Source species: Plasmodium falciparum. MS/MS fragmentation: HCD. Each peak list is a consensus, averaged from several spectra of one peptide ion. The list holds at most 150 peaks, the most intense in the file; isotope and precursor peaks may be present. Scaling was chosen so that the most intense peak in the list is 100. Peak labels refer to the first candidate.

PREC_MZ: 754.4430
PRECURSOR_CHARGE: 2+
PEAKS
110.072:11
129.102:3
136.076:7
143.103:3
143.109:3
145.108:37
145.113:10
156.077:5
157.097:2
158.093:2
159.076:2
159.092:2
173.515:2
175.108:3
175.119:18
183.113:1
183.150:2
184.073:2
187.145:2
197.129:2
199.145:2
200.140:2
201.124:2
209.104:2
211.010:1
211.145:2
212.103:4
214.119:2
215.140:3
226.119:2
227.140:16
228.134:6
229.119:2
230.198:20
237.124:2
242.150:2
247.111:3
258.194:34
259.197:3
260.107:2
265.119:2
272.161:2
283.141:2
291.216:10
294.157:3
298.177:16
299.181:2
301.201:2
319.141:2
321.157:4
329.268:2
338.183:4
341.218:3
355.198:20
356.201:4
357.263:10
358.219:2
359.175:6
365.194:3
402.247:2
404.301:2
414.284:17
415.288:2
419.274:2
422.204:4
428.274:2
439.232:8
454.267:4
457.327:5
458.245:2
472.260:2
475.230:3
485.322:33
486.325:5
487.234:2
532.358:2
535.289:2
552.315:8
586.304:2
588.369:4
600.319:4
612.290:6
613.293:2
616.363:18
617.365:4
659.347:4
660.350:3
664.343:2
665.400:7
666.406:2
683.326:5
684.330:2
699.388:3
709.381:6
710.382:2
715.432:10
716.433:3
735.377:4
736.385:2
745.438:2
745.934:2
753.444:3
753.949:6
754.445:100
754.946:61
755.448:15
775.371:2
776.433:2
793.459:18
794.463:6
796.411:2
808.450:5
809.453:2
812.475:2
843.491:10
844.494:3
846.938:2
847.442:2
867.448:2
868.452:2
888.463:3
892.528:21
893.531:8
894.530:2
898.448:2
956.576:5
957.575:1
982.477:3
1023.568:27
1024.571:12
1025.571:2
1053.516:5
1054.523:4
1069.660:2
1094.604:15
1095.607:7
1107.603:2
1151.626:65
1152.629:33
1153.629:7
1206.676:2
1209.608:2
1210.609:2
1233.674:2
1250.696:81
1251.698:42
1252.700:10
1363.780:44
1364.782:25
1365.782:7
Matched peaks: y1 (175.12) | y2 (338.18) | y3 (439.23) | y4 (552.32) | y5 (665.40) | y6 (793.46) | y7 (892.53) | y8 (1023.57) | y9 (1094.60) | y10 (1151.63) | y11 (1250.70) | b1 (258.19) | b2 (357.26) | b3 (414.28) | b4 (485.32) | b5 (616.36) | b6 (715.43) | b7 (843.49) | b8 (956.58) | b9 (1069.66) | y1-NH3 (158.09) | y2-NH3 (321.16) | y3-NH3 (422.20) | y4-NH3 (535.29) | y6-NH3 (776.43) | y11-NH3 (1233.67) | a1 (230.20) | a2 (329.27) | a4 (457.33) | a5 (588.37) | p-H2O²⁺ (745.44) | p-NH3²⁺ (745.93) | p²⁺ (754.45) | internal VG-CO (129.10) | internal VG (157.10) | internal IT-CO (187.15) | internal IT-H2O (197.13) | internal VQ-CO (200.14) | internal IT (215.14) | internal VQ (228.13) | internal TY-CO (237.12) | internal QI (242.15) | internal TY-H2O (247.11) | internal GAM (260.11) | internal TY (265.12) | internal VQI (341.22) | internal MVQ (359.18) | internal MVQI (472.26) | imm Y (136.08) | tag ion (145.11) | b1+i (259.20) | b3+i (415.29) | b4+i (486.33) | b5+i (617.37) | y5+i (666.41) | b6+i (716.43) | p²⁺+i (754.95) | p²⁺+2i (755.45) | y6+i (794.46) | b7+i (844.49) | y7+i (893.53) | y7+2i (894.53) | b8+i (957.58) | y8+i (1024.57) | y8+2i (1025.57) | y9+i (1095.61) | y10+i (1152.63) | y10+2i (1153.63) | y11+i (1251.70) | y11+2i (1252.70)
Proposed sequence: (itraq4)-IVGAMVQIITYR
Confidence: very strong
Modified residues: an iTRAQ 4-plex tag on the N-terminus
Monoisotopic mass: 1506.8714 Da